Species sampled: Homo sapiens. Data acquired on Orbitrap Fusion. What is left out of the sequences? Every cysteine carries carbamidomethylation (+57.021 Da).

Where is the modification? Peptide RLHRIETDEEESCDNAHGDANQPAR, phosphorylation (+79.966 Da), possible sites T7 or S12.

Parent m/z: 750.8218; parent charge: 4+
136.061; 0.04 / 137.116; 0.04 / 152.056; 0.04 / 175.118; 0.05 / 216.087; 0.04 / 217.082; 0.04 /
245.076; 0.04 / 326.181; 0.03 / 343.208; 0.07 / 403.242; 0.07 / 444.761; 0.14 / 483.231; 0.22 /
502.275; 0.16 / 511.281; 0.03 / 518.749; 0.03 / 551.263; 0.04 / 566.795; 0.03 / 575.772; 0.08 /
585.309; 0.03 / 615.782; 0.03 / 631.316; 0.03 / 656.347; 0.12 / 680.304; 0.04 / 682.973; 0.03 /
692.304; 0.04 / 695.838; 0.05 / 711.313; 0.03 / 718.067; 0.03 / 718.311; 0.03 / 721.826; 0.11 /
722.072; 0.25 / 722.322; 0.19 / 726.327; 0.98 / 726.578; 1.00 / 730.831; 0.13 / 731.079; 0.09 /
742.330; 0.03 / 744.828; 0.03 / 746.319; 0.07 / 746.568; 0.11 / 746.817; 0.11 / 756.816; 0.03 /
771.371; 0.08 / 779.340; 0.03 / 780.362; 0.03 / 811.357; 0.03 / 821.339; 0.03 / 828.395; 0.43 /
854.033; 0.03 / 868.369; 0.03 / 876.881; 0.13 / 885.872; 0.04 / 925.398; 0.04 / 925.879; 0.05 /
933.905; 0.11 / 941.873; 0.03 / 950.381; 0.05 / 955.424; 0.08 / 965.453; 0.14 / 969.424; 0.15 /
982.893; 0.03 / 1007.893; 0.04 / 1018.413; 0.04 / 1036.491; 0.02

site: T7 | peptide: RLHRIET(+79.97)DEEESCDNAHGDANQPAR. T7, not S12, is consistent with b_8(2+) at 551.263, y_17(2+) at 950.381 and y_18(2+) at 1007.893.

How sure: 0.99
Fragment annotation:
* 175.118 = y_1
* 217.082 = int ES
* 245.076 = int DE
* 326.181 = y_3-NH3
* 343.208 = y_3
* 403.242 = b_6(2+)
* 444.761 = b_7-H3PO4(2+)
* 483.231 = y_9(2+)
* 502.275 = b_8-H3PO4(2+)
* 518.749 = y_10(2+)
* 551.263 = b_8(2+)
* 566.795 = b_9-H3PO4(2+)
* 575.772 = y_11(2+)
* 585.309 = y_5
* 615.782 = b_9(2+)
* 631.316 = b_10-H3PO4(2+)
* 656.347 = y_6
* 680.304 = b_10(2+)
* 695.838 = b_11-H3PO4(2+)
* 726.327 = p-H3PO4(4+)
* 726.578 = p-H3PO4(4+) isotope
* 744.828 = b_11(2+)
* 746.319 = p-H2O(4+)
* 746.568 = p-NH3(4+)
* 746.817 = p-NH3(4+) isotope
* 756.816 = y_14(2+)
* 771.371 = y_7
* 779.340 = b_12-H2O(2+)
* 821.339 = y_15(2+)
* 828.395 = y_8
* 876.881 = b_14-H3PO4(2+)
* 925.879 = b_14(2+)
* 933.905 = b_15-H3PO4(2+)
* 941.873 = y_17-NH3(2+)
* 950.381 = y_17(2+)
* 965.453 = y_9
* 969.424 = b_16-H3PO4(2+)
* 982.893 = b_15(2+)
* 1007.893 = y_18(2+)
* 1018.413 = b_16(2+)
* 1036.491 = y_10